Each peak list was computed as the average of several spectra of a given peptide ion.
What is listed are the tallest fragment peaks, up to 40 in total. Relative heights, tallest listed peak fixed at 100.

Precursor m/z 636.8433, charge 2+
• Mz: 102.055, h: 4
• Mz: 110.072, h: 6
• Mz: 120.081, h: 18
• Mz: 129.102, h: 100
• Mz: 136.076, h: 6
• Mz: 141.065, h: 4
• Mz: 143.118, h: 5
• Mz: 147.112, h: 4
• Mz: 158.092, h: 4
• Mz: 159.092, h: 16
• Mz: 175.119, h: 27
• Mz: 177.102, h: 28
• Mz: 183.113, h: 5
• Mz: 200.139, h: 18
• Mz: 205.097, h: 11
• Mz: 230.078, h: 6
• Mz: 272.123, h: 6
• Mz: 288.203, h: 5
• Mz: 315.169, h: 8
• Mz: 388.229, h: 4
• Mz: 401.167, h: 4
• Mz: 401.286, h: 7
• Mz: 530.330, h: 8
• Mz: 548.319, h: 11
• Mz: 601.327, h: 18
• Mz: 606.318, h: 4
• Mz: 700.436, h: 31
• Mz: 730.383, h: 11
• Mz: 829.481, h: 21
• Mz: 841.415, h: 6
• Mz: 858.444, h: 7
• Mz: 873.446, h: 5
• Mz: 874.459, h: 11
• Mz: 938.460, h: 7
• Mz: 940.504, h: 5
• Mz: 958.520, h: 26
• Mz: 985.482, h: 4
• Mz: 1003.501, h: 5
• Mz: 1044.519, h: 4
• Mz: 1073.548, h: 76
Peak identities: 175.119 is y1, 288.203 is y2, 401.286 is y3, 530.330 is y4, 700.436 is y6, 829.481 is y7, 958.520 is y8, 1073.548 is y9, 601.327 is y10²⁺, 200.139 is b2, 315.169 is b3, 985.482 is b9, 158.092 is y1-NH3, 940.504 is y8-H2O, 183.113 is b2-NH3, 102.055 is immonium E
Possible identities:
* AKDEEGLEIIR - 0.99
Mods: none
Matched intensity: 48%
Backbone bonds with an ion: 9 of 10
Source protein: Threonine--tRNA ligase (thrS, P0A8M3)
Protein positions: 62-72
Species: Escherichia coli

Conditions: This one is from Escherichia coli. Fragmentation = HCD.